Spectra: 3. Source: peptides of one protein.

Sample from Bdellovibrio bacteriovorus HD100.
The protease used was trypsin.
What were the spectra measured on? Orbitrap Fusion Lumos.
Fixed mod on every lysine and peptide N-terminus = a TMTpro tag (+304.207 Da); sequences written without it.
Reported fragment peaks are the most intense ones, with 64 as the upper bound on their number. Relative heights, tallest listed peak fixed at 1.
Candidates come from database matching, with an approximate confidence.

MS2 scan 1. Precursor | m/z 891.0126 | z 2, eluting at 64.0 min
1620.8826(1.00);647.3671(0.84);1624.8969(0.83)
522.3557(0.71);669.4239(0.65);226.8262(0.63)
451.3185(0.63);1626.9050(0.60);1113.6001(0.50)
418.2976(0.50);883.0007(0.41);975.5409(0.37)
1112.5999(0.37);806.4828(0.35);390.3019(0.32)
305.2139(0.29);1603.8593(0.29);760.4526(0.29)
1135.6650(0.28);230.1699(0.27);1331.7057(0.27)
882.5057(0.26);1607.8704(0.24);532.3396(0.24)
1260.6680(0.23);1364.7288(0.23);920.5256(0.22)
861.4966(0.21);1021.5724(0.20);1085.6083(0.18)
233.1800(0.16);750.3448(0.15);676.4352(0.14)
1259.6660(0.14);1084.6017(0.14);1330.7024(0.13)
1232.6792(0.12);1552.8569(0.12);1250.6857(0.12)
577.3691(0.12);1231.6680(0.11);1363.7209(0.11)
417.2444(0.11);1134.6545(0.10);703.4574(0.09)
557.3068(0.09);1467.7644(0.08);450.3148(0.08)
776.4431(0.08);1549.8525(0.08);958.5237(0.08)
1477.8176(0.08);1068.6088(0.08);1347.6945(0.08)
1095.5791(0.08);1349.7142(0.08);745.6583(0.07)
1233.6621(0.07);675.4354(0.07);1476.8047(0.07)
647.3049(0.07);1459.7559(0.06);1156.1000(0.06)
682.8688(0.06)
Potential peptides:
1. INDLTNHFAK, secure
Matched peaks:
1620.8826(1.00) "unassigned";647.3671(0.84) "b3";1624.8969(0.83) "unassigned"
522.3557(0.71) "y2";669.4239(0.65) "y3";226.8262(0.63) "unassigned"
451.3185(0.63) "y1";1626.9050(0.60) "unassigned";1113.6001(0.50) "b7 iso1"
418.2976(0.50) "b1";883.0007(0.41) "p-NH3²⁺ iso1";975.5409(0.37) "b6"
1112.5999(0.37) "b7";806.4828(0.35) "y4";390.3019(0.32) "a1"
305.2139(0.29) "whole tag";1603.8593(0.29) "unassigned";760.4526(0.29) "b4"
1135.6650(0.28) "unassigned";230.1699(0.27) "unassigned";1331.7057(0.27) "unassigned"
882.5057(0.26) "p-NH3²⁺";1607.8704(0.24) "unassigned";532.3396(0.24) "b2"
1260.6680(0.23) "unassigned";1364.7288(0.23) "unassigned";920.5256(0.22) "y5"
861.4966(0.21) "b5";1021.5724(0.20) "y6";1085.6083(0.18) "a7 iso1"
233.1800(0.16) "unassigned";750.3448(0.15) "unassigned";676.4352(0.14) "unassigned"
1259.6660(0.14) "b8";1084.6017(0.14) "a7";1330.7024(0.13) "b9"
1232.6792(0.12) "y8-H2O iso1";1552.8569(0.12) "unassigned";1250.6857(0.12) "unassigned"
577.3691(0.12) "unassigned";1231.6680(0.11) "y8-H2O";1363.7209(0.11) "y9"
417.2444(0.11) "unassigned";1134.6545(0.10) "y7";703.4574(0.09) "unassigned"
557.3068(0.09) "unassigned";1467.7644(0.08) "unassigned";450.3148(0.08) "unassigned"
776.4431(0.08) "unassigned";1549.8525(0.08) "unassigned";958.5237(0.08) "unassigned"
1477.8176(0.08) "unassigned";1068.6088(0.08) "unassigned";1347.6945(0.08) "unassigned"
1095.5791(0.08) "b7-NH3";1349.7142(0.08) "unassigned";745.6583(0.07) "unassigned"
1233.6621(0.07) "unassigned";675.4354(0.07) "unassigned";1476.8047(0.07) "unassigned"
647.3049(0.07) "unassigned";1459.7559(0.06) "unassigned";1156.1000(0.06) "unassigned"
682.8688(0.06) "unassigned"

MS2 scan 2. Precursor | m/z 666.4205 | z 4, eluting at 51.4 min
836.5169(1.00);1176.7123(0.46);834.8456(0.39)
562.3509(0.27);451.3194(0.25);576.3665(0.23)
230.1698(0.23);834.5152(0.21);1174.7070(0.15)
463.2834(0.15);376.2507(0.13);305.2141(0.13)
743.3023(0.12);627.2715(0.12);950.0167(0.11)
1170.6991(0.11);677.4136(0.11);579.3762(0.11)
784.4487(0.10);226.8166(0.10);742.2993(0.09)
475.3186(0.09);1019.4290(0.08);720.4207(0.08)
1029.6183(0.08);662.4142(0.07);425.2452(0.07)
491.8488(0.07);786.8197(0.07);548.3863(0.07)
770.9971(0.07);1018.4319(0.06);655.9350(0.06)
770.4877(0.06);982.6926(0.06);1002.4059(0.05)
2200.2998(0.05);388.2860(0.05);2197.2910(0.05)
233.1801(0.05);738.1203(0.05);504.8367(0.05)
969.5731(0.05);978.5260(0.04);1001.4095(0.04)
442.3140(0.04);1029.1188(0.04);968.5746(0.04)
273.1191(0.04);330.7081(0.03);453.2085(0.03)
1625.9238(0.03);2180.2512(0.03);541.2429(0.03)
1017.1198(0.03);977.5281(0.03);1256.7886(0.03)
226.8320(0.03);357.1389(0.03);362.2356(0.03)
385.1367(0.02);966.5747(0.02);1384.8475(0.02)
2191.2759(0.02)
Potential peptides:
1. AVTKDQTSQIVKK, secure
Matched peaks:
836.5169(1.00) "unassigned";1176.7123(0.46) "unassigned";834.8456(0.39) "unassigned"
562.3509(0.27) "b5²⁺";451.3194(0.25) "y1";576.3665(0.23) "b3"
230.1698(0.23) "unassigned";834.5152(0.21) "unassigned";1174.7070(0.15) "unassigned"
463.2834(0.15) "unassigned";376.2507(0.13) "b1";305.2141(0.13) "whole tag"
743.3023(0.12) "unassigned";627.2715(0.12) "unassigned";950.0167(0.11) "unassigned"
1170.6991(0.11) "unassigned";677.4136(0.11) "unassigned";579.3762(0.11) "unassigned"
784.4487(0.10) "b9²⁺";226.8166(0.10) "unassigned";742.2993(0.09) "unassigned"
475.3186(0.09) "b2";1019.4290(0.08) "unassigned";720.4207(0.08) "b8²⁺"
1029.6183(0.08) "unassigned";662.4142(0.07) "unassigned";425.2452(0.07) "unassigned"
491.8488(0.07) "y3²⁺";786.8197(0.07) "unassigned";548.3863(0.07) "y4²⁺"
770.9971(0.07) "unassigned";1018.4319(0.06) "unassigned";655.9350(0.06) "y6²⁺"
770.4877(0.06) "y8²⁺";982.6926(0.06) "y3";1002.4059(0.05) "unassigned"
2200.2998(0.05) "unassigned";388.2860(0.05) "unassigned";2197.2910(0.05) "unassigned"
233.1801(0.05) "unassigned";738.1203(0.05) "b12³⁺";504.8367(0.05) "b4²⁺"
969.5731(0.05) "unassigned";978.5260(0.04) "unassigned";1001.4095(0.04) "unassigned"
442.3140(0.04) "y2²⁺";1029.1188(0.04) "unassigned";968.5746(0.04) "unassigned"
273.1191(0.04) "unassigned";330.7081(0.03) "unassigned";453.2085(0.03) "unassigned"
1625.9238(0.03) "unassigned";2180.2512(0.03) "unassigned";541.2429(0.03) "unassigned"
1017.1198(0.03) "unassigned";977.5281(0.03) "unassigned";1256.7886(0.03) "unassigned"
226.8320(0.03) "unassigned";357.1389(0.03) "unassigned";362.2356(0.03) "unassigned"
385.1367(0.02) "unassigned";966.5747(0.02) "unassigned";1384.8475(0.02) "unassigned"
2191.2759(0.02) "unassigned"
Probable co-eluting peptide: GTLTNGEQFDSSYDR, charge 3, m/z 665.32; its peaks: y3 453.21, b2 463.28, y5 627.27, b4 677.41, y6 742.30

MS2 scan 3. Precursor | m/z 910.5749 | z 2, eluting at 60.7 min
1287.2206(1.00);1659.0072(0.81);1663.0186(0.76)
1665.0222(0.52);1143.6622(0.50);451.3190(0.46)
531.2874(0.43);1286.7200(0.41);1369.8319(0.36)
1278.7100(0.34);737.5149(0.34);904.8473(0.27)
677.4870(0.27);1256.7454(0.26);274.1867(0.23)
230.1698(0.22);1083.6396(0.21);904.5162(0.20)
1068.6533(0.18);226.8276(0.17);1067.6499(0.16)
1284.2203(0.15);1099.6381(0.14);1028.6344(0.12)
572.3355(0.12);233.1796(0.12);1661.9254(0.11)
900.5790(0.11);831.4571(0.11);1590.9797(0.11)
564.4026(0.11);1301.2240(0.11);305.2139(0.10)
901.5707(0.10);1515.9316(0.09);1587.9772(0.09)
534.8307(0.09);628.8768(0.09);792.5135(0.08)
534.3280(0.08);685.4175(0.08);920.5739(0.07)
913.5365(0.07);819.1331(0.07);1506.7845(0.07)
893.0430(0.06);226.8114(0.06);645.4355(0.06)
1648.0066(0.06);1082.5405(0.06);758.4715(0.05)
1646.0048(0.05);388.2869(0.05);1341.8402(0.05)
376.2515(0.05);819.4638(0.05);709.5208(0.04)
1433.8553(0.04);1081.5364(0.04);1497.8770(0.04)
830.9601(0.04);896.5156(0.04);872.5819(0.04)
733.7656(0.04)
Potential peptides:
1. KYQDLIK, secure
Matched peaks:
1287.2206(1.00) "unassigned";1659.0072(0.81) "unassigned";1663.0186(0.76) "unassigned"
1665.0222(0.52) "unassigned";1143.6622(0.50) "b4";451.3190(0.46) "y1"
531.2874(0.43) "unassigned";1286.7200(0.41) "unassigned";1369.8319(0.36) "b6"
1278.7100(0.34) "unassigned";737.5149(0.34) "b1";904.8473(0.27) "unassigned"
677.4870(0.27) "y3";1256.7454(0.26) "b5";274.1867(0.23) "unassigned"
230.1698(0.22) "unassigned";1083.6396(0.21) "y6";904.5162(0.20) "unassigned"
1068.6533(0.18) "unassigned";226.8276(0.17) "unassigned";1067.6499(0.16) "unassigned"
1284.2203(0.15) "unassigned";1099.6381(0.14) "unassigned";1028.6344(0.12) "b3"
572.3355(0.12) "b4²⁺";233.1796(0.12) "unassigned";1661.9254(0.11) "unassigned"
900.5790(0.11) "b2";831.4571(0.11) "unassigned";1590.9797(0.11) "unassigned"
564.4026(0.11) "y2";1301.2240(0.11) "unassigned";305.2139(0.10) "whole tag"
901.5707(0.10) "p-H2O²⁺";1515.9316(0.09) "unassigned";1587.9772(0.09) "unassigned"
534.8307(0.09) "unassigned";628.8768(0.09) "b5²⁺";792.5135(0.08) "y4"
534.3280(0.08) "unassigned";685.4175(0.08) "b6²⁺";920.5739(0.07) "y5"
913.5365(0.07) "unassigned";819.1331(0.07) "unassigned";1506.7845(0.07) "unassigned"
893.0430(0.06) "unassigned";226.8114(0.06) "unassigned";645.4355(0.06) "unassigned"
1648.0066(0.06) "unassigned";1082.5405(0.06) "unassigned";758.4715(0.05) "unassigned"
1646.0048(0.05) "unassigned";388.2869(0.05) "unassigned";1341.8402(0.05) "a6"
376.2515(0.05) "unassigned";819.4638(0.05) "unassigned";709.5208(0.04) "a1"
1433.8553(0.04) "unassigned";1081.5364(0.04) "unassigned";1497.8770(0.04) "unassigned"
830.9601(0.04) "unassigned";896.5156(0.04) "unassigned";872.5819(0.04) "a2"
733.7656(0.04) "unassigned"
Probable co-eluting peptide: ALRPLPDKFHGLQDQEVR, charge 3, m/z 909.86; its peaks: y2 274.19, y4 531.29, b3 645.44, b7 1067.65, y9 1081.54

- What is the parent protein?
  Small ribosomal subunit protein uS15 (rpsO, Q6MMS3).

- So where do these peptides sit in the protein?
  AVTKDQTSQIVKK (2-14), INDLTNHFAK (36-45), KYQDLIK (77-83).

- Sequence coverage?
  Sequence coverage is 34% (30 of 89 residues).